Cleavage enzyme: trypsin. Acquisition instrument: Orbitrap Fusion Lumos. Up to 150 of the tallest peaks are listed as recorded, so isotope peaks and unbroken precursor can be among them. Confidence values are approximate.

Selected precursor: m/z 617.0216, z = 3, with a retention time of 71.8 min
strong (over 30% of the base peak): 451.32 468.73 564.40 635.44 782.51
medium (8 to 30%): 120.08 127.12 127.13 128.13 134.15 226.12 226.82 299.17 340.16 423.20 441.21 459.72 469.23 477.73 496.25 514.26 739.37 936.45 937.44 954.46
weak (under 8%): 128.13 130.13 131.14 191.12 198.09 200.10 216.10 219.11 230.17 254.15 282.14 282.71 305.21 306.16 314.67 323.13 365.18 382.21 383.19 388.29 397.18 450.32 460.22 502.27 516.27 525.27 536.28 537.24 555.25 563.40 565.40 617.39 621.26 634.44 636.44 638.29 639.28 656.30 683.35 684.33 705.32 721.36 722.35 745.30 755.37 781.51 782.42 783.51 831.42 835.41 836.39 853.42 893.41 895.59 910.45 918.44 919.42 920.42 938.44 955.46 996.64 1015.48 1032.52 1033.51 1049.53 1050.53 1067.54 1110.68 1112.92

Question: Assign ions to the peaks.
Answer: y1 451.32, y2 564.40, y2^2+ 282.71, y3 635.44, y4 782.51, y5 895.59, y6 996.64, y7 1110.68, b2 200.10, b3 299.17, b5 514.26, b7 739.37, b8 853.42, b9 954.46, b10 1067.54, b3-NH3 282.14, b4-H2O 382.21, b4-NH3 383.19, b5-H2O 496.25, b7-H2O 721.36, b7-NH3 722.35, b8-H2O 835.41, b8-NH3 836.39, b9-H2O 936.45, b9-NH3 937.44, b10-H2O 1049.53, int. FA-CO 191.12, int. TN-H2O 198.09, int. TN 216.10, int. FA 219.11, int. PQ 226.12, int. NPQ 340.16, int. TNPQ 441.21, immonium F 120.08, tag ion 305.21, reporter 127.12, reporter 127.13, reporter 128.13, reporter 128.13, reporter 130.13, reporter 131.14, reporter 134.15, y2 isotope 565.40, y3 isotope 636.44, y4 isotope 783.51, b9-NH3 isotope 938.44, b9 isotope 955.46, b10-H2O isotope 1050.53

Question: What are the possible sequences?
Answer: QAVTNPQNTLFAIK[TMTpro]
Estimated probability: 99%